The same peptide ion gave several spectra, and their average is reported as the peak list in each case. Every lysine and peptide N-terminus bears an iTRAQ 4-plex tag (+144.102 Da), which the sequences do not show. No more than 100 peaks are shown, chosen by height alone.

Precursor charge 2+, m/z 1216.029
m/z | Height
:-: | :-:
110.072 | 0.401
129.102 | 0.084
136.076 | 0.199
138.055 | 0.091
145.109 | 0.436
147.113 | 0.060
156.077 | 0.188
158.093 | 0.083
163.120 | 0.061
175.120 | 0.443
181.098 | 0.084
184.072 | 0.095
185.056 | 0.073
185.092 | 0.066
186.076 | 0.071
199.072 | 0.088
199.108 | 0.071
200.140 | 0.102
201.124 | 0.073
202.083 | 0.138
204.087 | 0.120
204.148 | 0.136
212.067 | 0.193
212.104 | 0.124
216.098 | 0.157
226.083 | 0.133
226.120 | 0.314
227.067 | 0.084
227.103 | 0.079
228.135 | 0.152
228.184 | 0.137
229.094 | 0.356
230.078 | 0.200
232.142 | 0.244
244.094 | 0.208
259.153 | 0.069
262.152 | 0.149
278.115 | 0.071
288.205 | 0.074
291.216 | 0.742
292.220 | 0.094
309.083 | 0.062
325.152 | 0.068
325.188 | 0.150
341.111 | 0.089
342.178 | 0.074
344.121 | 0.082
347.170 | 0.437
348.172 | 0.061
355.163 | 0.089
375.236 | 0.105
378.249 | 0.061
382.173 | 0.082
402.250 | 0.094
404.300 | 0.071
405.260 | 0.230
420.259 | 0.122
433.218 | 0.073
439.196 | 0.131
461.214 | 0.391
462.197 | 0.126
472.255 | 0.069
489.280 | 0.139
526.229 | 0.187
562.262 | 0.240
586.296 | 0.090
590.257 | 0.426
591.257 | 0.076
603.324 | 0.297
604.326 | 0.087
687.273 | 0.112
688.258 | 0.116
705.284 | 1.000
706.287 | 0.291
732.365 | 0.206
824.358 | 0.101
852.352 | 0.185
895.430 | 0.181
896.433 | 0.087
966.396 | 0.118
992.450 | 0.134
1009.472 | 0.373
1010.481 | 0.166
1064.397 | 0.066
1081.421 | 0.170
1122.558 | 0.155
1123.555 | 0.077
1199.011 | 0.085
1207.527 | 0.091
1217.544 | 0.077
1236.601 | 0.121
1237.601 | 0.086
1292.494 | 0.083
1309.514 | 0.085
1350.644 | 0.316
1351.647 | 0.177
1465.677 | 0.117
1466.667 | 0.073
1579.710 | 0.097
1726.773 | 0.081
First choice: SDNEDFNDNNINYENNLSR
Estimated confidence: very strong, 99%
PTMs: only the fixed ones
Formula: C96[13C]3H147N30[15N]O41
Calculated mass: 2430.0442 Da
Matched intensity: 68%
Bonds covered: 18 of 18
Matched peaks: b5 at 705.28, y1 at 175.12, b2 at 347.17, whole tag at 145.11, b4 at 590.26, b3 at 461.21, y8 at 1009.47, int NN at 229.09, y11 at 1350.64, y5 at 603.32, b5 isotope at 706.29, b1 at 232.14, a4 at 562.26, int NE at 244.09, y6 at 732.37, int DN at 230.08, imm. Y at 136.08, b6 at 852.35, y7 at 895.43, y11 isotope at 1351.65, b8 at 1081.42, y8 isotope at 1010.48, int NE-CO at 216.10, y9 at 1122.56, int NI at 228.14, y2 at 262.15, y4 at 489.28, int DN-CO at 202.08, a1 at 204.15, y8-NH3 at 992.45, int NE-H2O at 226.08, y10 at 1236.60, b7 at 966.40, y12 at 1465.68, b5-NH3 at 688.26, b5-H2O at 687.27, y3 at 375.24, int NI-CO at 200.14, a6 at 824.36, y13 at 1579.71, parent-NH3++ at 1207.53, y5-NH3 at 586.30, y5 isotope at 604.33, y7 isotope at 896.43, y10 isotope at 1237.60, b10 at 1309.51, b10-NH3 at 1292.49, y1-NH3 at 158.09, int NDN at 344.12, y14 at 1726.77, y9 isotope at 1123.56, b4 isotope at 591.26, int NNI at 342.18, int LS at 201.12, a3 at 433.22, y12 isotope at 1466.67, int NY at 278.12, y4-NH3 at 472.26, b8-NH3 at 1064.40, b2 isotope at 348.17

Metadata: The sample was prepared from Plasmodium falciparum. Fragmentation method: HCD.